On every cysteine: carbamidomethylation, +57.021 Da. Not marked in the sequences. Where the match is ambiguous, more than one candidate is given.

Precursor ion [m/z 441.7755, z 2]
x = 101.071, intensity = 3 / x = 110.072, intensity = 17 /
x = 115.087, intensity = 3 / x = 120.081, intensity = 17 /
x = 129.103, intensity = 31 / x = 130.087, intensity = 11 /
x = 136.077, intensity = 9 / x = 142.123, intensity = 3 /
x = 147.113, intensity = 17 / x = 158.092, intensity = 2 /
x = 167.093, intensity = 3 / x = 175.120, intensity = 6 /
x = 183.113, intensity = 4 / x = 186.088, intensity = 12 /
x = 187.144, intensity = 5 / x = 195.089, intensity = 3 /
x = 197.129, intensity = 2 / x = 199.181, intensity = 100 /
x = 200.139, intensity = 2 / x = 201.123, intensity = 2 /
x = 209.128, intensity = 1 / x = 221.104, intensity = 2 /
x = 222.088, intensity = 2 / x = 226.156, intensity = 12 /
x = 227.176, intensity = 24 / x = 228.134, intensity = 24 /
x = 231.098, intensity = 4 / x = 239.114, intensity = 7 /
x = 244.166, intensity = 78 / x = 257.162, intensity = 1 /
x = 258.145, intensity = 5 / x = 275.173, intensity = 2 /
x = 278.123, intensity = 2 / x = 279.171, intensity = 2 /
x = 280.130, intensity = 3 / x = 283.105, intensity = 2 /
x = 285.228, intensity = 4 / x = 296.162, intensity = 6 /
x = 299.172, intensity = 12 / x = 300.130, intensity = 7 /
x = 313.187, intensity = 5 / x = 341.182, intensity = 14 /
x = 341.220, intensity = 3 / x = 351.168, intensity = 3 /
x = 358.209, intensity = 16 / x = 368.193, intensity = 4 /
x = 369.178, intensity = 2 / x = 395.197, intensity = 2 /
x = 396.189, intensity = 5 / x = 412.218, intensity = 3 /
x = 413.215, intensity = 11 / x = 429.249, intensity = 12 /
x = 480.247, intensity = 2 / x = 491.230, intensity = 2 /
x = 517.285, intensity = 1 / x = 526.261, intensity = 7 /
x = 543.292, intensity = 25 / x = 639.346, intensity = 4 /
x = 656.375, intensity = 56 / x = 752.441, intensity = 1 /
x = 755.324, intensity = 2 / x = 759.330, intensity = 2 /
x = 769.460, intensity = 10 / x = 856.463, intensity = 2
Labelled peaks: y1-H2O (129.10), y1-NH3 (130.09), y1 (147.11), int. NA-CO (158.09), int. NA (186.09), a2 (199.18), int. LN-CO (200.14), y2-H2O (226.16), b2 (227.18), int. LN (228.13), y2 (244.17), int. LNA (299.17), int. NAN (300.13), y3-NH3 (341.18), int. LLN (341.22), y3 (358.21), y4-NH3 (412.22), int. LNAN (413.22), y4 (429.25), y5-NH3 (526.26), y5 (543.29), y6-NH3 (639.35), y6 (656.38), y7 (769.46)
Match: LLLNANPK
Confidence: 99%
Not ruled out: -
Calculated mass: 881.5335 Da; Matched intensity: 77%; Cleavages seen: 7 of 7; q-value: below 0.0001; From protein: AbgT family transporter (ydaH, A0A0B7GZB1); Measured neutral mass: 881.536 Da

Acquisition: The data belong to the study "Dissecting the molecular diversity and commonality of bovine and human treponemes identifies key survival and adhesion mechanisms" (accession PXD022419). Experimental condition: material: cell pellet. The digesting enzyme was trypsin. The measurements were made on Q Exactive.